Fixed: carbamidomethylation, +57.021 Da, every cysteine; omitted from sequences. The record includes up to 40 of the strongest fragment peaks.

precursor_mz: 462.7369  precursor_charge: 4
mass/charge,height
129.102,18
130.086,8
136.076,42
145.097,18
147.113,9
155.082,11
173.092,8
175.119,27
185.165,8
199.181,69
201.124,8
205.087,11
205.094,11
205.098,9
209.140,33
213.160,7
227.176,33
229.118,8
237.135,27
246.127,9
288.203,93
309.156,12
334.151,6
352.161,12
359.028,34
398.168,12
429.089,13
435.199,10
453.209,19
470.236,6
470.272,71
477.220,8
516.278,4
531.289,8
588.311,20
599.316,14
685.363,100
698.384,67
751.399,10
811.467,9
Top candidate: HVDTKEENPLPGAGDIR 0.99
Molecular formula: C78H126N24O28
Calculated monoisotopic mass: 1846.9173 Da
Mass error: +0.6 ppm
Backbone bonds with an ion: 9 of 16
Precursor neutral mass: 1846.918 Da
Stretches of unproven order: H1-V2, K5-N8, P9-L10, A13-D15
Explained peaks:
internal PG 155.082
y1 175.119
internal DI-CO 201.124
a2 209.140
internal DI 229.118
b2 237.135
y2 288.203
b3-H2O 334.151
b3 352.161
internal PGAGD 398.168
b4-H2O 435.199
b4 453.209
b8²⁺ 477.220
y5 531.289
y6 588.311
y7 685.363

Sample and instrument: Digestion was done with trypsin. Acquisition instrument: Q Exactive.